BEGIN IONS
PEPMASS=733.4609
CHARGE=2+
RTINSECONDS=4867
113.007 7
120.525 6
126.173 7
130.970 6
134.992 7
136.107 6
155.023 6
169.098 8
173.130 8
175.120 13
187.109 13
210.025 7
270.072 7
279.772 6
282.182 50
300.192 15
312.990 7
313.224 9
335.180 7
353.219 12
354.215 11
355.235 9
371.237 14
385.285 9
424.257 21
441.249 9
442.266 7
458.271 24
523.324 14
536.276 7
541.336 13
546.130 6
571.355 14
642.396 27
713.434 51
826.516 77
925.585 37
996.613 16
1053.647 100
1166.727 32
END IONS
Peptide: VSLLGAVLAALSPVR [firm]
Mods: none
Precursor mass error: +3.0 ppm
Bonds covered: 12 of 14
Source protein: Phospholipid/glycerol acyltransferase domain-containing protein (FUG_LOCUS511816, A0A2H3H8C1)
Species: Gibberella zeae
Precursor neutral mass: 1464.907 Da
Fragment assignments:
| m/z | ion |
|---|---|
| 175.12 | y1 +R |
| 371.24 | y3 +PV |
| 458.27 | y4 +S |
| 571.36 | y5 +L |
| 642.40 | y6 +A |
| 713.43 | y7 +A |
| 826.52 | y8 +L |
| 925.59 | y9 +V |
| 996.61 | y10 +A |
| 1053.65 | y11 +G |
| 1166.73 | y12 +L |
| 187.11 | b2 +VS |
| 300.19 | b3 +L |
| 541.34 | b6 +LGA |
| 354.22 | y3-NH3 |
| 441.25 | y4-NH3 |
| 169.10 | b2-H2O |
| 282.18 | b3-H2O |
| 523.32 | b6-H2O |
| 355.24 | internal LLGA |

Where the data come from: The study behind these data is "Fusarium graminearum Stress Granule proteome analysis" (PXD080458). Sample: Fusarium graminearum. Recorded for this sample: extract: stress granule-enriched fraction. Enzyme: trypsin. These spectra were measured on Q Exactive.